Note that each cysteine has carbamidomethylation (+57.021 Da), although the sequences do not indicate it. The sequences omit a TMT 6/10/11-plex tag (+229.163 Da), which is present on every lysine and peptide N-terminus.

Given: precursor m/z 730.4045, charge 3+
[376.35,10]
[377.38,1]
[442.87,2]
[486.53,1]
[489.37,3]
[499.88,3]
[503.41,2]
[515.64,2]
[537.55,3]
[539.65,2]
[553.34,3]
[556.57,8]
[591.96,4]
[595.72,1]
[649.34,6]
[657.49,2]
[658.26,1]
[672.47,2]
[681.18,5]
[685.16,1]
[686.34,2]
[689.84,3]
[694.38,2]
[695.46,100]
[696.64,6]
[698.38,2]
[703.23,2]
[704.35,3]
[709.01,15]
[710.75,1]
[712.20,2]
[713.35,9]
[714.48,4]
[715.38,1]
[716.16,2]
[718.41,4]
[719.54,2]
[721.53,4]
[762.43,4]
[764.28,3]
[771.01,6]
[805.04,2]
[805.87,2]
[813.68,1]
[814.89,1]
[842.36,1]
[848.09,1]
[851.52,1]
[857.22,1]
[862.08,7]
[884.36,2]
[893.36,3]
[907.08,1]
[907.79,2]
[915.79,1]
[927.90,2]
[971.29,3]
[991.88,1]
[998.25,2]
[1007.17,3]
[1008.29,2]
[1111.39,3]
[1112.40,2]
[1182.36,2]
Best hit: VQTNVLNIANEDCIK (0.90)
Mods: only the fixed ones
Chemical formula: C88[13C]8H163N23[15N]2O30S
Calculated mass: 2188.1927 Da
Precursor mass error: -0.5 ppm
Share of listed intensity explained: 19%
From protein: Teneurin-3 (TENM3, Q9P273)
Position in protein: 2509-2523
Protein's organism: Homo sapiens
Precursor neutral mass: 2188.192 Da
Residues whose order the peaks leave open: V1-N4, V5-L6
Fragment assignments: y1 at 376.35, y2 at 489.37, y3 at 649.34, y4 at 764.28, y5 at 893.36, y7²⁺ at 539.65, b4 at 672.47, b6 at 884.36, b7²⁺ at 499.88, b9²⁺ at 591.96, b11²⁺ at 713.35, b12²⁺ at 771.01, y1+i at 377.38

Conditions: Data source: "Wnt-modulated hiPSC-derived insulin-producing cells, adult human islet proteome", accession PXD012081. The sample is from Homo sapiens. Conditions of this sample: run type: fraction series; material: hiPSC-derived pancreatic endocrine cells and adult pancreatic islets (mixed in TMT pool); extract: basic pH reversed-phase peptide fraction. Peptides were generated by digestion with trypsin. Acquisition: CID on Orbitrap Fusion. Expect fragment mass errors of up to 0.5 m/z.